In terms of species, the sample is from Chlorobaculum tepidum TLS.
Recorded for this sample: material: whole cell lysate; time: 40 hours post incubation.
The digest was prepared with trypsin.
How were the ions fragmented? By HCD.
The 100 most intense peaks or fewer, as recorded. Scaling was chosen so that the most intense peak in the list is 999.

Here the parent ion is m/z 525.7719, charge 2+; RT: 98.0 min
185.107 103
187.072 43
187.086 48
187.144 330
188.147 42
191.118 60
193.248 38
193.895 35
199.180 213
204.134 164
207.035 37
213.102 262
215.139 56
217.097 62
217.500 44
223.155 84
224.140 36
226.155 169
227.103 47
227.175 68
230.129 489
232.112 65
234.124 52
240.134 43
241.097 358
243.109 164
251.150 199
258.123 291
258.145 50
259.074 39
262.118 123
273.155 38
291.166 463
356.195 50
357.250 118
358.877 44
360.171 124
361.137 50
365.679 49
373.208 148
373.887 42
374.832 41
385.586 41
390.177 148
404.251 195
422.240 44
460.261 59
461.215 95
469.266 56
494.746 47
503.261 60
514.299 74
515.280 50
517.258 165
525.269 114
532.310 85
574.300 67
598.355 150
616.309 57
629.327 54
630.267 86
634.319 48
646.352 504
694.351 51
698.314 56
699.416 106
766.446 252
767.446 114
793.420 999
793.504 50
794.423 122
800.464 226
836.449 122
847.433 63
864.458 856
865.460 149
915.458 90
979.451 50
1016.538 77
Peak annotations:
ion	m/z
y2	204.134
a2	230.129
int(FN-CO)	234.124
int(NQ)	243.109
b2	258.123
y5-NH3^2	258.145
int(FN)	262.118
y3-H2O	273.155
y3	291.166
int(NQI)	356.195
int(FNQ)	390.177
y4	404.251
int(AFNQ)	461.215
int(FNQI)	503.261
y5-H2O	514.299
y5-NH3	515.280
parent-NH3^2	517.258
y5	532.310
y6-NH3	629.327
b5-NH3	630.267
y6	646.352
y7	793.420
y7 13C	794.423
y8-NH3	847.433
y8	864.458
y8 13C	865.460
Ranked matches:
  WAFNQISGK, firm
Formula: C49H71N13O13
Monoisotopic mass: 1049.5294 Da
Intensity explained: 53%
Cleavages seen: 7 of 8
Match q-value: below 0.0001
Order not fixed by the main ion series: G8-K9